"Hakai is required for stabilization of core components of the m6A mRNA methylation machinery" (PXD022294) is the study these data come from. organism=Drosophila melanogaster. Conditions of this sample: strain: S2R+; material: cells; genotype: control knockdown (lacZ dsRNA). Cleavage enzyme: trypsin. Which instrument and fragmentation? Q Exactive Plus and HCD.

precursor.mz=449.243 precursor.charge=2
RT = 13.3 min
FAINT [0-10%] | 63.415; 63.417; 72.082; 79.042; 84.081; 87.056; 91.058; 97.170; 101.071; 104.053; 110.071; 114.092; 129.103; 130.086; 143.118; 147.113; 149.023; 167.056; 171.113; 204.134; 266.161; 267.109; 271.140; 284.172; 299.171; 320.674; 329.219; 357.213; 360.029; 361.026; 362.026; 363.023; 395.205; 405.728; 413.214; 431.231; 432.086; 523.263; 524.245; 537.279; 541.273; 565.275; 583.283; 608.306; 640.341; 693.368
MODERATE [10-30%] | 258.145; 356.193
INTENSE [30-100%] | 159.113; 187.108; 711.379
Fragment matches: 159.113 = a2 | 711.379 = y6 | 187.108 = b2 | 356.193 = y6++ | 258.145 = b3 | 640.341 = y5 | 284.172 = y2 | 72.082 = Imm-V | 541.273 = y4 | 143.118 = internal VA-CO | 171.113 = internal VA | 147.113 = y1 | 129.103 = y1-H2O | 524.245 = y4-NH3 | 413.214 = y3 | 523.263 = y4-H2O | 405.728 = y7++ | 266.161 = y2-H2O | 84.081 = Imm-K-NH3 | 693.368 = y6-H2O | 320.674 = y5++ | 110.071 = Imm-H | 130.086 = y1-NH3 | 357.213 = b4 | 329.219 = a4 | 395.205 = y3-H2O | 299.171 = internal AVQ | 267.109 = internal EH | 271.140 = y4++ | 101.071 = Imm-Q
Likeliest peptide: SVAVQEHK
Probability correct: 0.99
Runners-up: nothing close
PTMs: none
Bonds covered: 7 of 7
Taxon: Drosophila melanogaster
Measured neutral mass: 896.471 Da
Residues whose order the peaks leave open: none